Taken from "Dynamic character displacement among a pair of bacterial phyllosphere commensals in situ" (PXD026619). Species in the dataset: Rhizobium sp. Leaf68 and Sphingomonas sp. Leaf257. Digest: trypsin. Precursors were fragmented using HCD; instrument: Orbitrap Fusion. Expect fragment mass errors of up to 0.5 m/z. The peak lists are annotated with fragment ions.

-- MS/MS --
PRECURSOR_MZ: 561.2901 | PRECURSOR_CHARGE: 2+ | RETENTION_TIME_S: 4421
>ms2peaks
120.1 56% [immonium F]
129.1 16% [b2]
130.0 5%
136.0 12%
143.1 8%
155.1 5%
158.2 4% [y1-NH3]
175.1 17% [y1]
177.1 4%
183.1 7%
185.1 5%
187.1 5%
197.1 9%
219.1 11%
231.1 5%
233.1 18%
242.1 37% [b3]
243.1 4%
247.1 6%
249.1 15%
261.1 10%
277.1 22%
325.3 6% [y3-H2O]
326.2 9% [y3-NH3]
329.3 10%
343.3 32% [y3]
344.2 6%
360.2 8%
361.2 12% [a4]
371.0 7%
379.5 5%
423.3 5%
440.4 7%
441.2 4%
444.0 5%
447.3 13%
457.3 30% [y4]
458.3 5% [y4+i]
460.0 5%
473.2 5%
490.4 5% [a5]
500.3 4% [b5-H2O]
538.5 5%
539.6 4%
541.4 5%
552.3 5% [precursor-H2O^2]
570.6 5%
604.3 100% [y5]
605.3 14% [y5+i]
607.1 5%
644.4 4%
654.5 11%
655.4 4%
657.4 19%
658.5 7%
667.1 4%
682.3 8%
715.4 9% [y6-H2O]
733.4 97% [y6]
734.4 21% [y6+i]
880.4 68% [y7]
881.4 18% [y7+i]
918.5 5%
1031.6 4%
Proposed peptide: AGLFEFNPAR
Estimated confidence: near certain
PTMs: none
Molecular formula: C52H76N14O14
Explained intensity: 64%
Bond coverage: 7 of 9
Observed mass: 1120.566 Da
Order not fixed by the main ion series: A1-G2, P8-A9